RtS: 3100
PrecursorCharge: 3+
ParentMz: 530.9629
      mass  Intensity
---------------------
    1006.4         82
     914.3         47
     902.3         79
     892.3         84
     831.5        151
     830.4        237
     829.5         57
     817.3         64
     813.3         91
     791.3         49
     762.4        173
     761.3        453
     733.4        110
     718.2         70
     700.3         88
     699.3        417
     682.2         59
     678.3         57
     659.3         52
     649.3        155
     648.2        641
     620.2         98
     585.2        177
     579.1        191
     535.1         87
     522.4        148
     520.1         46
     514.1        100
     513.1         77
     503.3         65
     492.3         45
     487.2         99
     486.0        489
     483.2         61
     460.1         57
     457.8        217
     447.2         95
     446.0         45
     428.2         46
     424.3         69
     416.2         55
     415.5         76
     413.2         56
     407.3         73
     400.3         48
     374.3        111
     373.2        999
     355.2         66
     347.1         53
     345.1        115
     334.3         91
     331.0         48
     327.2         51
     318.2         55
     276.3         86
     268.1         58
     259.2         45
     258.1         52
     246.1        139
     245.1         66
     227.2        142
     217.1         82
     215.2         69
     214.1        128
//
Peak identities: 268.1 is b(4)++, 276.3 is y(2), 373.2 is y(3), 374.3 is y(3) iso1, 447.2 is b(7)++, 460.1 is b(3)-H2O, 486.0 is y(4), 487.2 is y(4) iso1, 535.1 is b(4), 585.2 is y(5), 620.2 is a(5), 648.2 is b(5), 649.3 is b(5) iso1, 699.3 is y(6), 700.3 is y(6) iso1, 761.3 is b(6), 762.4 is b(6) iso1, 813.3 is y(7)-NH3, 830.4 is y(7), 831.5 is y(7) iso1, 892.3 is b(7), 1006.4 is b(8)
Proposed sequence: KWYGLIMNVLPEK
Confidence: high
Other contenders: none close
Formula: C76H119N17O18S | Theoretical neutral mass: 1589.8640 Da | Bonds covered: 8 of 12 | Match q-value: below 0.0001 | Organism: Bacillus subtilis | Observed mass: 1589.867 Da | Order not fixed by the main ion series: K1-G4, E12-K13

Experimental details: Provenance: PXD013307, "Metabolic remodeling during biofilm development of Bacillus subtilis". Sampled organism(s): Bacillus subtilis subsp. subtilis NCIB 3610 = ATCC 6051 = DSM 10. Sample details: strain: NCIB 3610; material: pellicle biofilm cells; time: 28 h. For digestion, trypsin was used. Ion dissociation was performed by HCD. Fragment masses are of low resolution, good to about 0.5 m/z.